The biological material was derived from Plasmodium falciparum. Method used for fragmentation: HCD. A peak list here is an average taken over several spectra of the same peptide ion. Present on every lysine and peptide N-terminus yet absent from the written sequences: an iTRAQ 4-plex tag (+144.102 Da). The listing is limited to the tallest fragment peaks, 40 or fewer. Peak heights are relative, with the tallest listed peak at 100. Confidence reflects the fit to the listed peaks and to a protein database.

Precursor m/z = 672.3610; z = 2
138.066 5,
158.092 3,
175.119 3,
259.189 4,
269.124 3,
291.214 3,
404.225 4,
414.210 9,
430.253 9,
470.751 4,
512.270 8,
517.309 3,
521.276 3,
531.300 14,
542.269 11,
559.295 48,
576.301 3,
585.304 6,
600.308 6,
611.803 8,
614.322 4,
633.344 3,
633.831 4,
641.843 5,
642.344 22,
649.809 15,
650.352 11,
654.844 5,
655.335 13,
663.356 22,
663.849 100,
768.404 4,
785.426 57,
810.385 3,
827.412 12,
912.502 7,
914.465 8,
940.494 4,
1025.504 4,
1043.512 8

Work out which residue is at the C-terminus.
R, arginine.

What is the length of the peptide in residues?
Residue count: 10.

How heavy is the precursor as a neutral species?
A neutral mass of 1342.707 Da follows from (m/z − 1.00728) × 2.

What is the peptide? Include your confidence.
REEPGNITQR
Probability: 0.99
Competing matches: none in contention

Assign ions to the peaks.
663.849  parent-NH3++
785.426  y7
559.295  b3
663.356  parent-H2O++
531.300  a3
827.412  b6
542.269  b3-NH3
430.253  b2
414.210  b6++
512.270  b8-H2O++
914.465  y8
1043.512  y9
912.502  a7
585.304  b9++
940.494  b7
404.225  y3
768.404  y7-NH3
1025.504  y9-H2O
470.751  b7++
614.322  y5-NH3
517.309  y4
810.385  b6-NH3
175.119  y1
269.124  int. PGN
576.301  b9-H2O++
158.092  y1-NH3
521.276  b8++

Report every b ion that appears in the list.
b2, b3, b6, b7, b8 and b9.